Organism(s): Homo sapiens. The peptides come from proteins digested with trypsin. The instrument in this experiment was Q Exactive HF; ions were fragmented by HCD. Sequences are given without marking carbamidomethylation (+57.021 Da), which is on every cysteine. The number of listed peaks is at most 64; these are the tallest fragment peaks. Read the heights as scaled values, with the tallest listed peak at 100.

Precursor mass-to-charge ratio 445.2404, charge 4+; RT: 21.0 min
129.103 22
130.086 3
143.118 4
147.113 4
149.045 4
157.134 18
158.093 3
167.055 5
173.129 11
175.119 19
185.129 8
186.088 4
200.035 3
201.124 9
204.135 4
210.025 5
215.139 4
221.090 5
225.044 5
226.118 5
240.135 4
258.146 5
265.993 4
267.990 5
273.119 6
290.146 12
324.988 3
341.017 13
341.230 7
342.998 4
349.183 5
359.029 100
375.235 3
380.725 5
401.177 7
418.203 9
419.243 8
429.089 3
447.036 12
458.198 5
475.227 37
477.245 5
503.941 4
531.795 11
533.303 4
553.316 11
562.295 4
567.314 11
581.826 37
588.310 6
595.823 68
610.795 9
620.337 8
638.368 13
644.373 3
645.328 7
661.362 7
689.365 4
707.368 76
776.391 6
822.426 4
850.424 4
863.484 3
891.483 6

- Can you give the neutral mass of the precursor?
  (m/z − 1.00728) × 4 = 1776.932 Da.

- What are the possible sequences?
  AIRPENRAPGAGLGQDR
Certainty: confident

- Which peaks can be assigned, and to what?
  {"a2": 157.134, "y1-NH3": 158.093, "y1": 175.119, "b2": 185.129, "int(GAG)": 186.088, "int(APG)": 226.118, "y2-NH3": 273.119, "y2": 290.146, "b3": 341.230, "y3-NH3": 401.177, "y3": 418.203, "b7^2": 419.243, "y4-NH3": 458.198, "y4": 475.227, "b10^2": 531.795, "y5": 588.310, "b12^2": 595.823, "y6": 645.328, "b8-NH3": 891.483}

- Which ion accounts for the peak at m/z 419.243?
  The ion at m/z 419.243 is b7^2, corresponding to the first 7 residues (AIRPENR), charge 2+.

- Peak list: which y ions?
  y1, y2, y3, y4, y5 and y6.